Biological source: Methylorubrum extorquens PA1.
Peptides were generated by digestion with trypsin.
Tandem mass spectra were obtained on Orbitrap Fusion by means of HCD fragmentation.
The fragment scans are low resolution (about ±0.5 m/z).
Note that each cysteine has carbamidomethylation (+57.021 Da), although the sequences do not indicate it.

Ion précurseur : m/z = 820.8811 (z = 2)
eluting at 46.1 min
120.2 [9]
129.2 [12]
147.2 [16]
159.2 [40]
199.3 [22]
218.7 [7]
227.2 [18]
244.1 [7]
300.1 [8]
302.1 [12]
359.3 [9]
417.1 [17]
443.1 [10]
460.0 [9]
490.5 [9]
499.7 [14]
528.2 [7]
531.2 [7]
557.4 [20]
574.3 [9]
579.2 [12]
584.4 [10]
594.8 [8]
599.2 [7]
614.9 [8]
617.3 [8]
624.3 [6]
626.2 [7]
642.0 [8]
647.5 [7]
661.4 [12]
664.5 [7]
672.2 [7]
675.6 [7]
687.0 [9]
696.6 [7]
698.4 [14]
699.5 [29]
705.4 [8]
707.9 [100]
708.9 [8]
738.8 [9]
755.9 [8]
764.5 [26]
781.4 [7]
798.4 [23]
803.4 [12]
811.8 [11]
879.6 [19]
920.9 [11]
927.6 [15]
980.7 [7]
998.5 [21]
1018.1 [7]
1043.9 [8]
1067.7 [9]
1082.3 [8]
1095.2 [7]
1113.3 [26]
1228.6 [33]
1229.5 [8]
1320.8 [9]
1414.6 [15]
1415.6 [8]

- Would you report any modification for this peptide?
  No modifications to list.

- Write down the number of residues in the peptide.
  Peptide length = 14 residues.

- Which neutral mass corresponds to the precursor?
  1639.748 Da = 2 × (m/z − 1.00728).

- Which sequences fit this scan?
    ILWDDAEHDENGVK: confident, 99%

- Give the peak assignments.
  707.9 = y12 2+; 159.2 = W immonium; 1228.6 = y11; 764.5 = y13 2+; 798.4 = y7; 199.3 = a2; 998.5 = y9; 557.4 = y10 2+; 227.2 = b2; 147.2 = y1; 927.6 = y8; 1414.6 = y12; 698.4 = b12 2+; 499.7 = y9 2+; 129.2 = y1-H2O; 661.4 = y6; 811.8 = precursor-H2O 2+; 1415.6 = y12 M+1; 614.9 = y11 2+; 1229.5 = y11 M+1; 781.4 = y7-NH3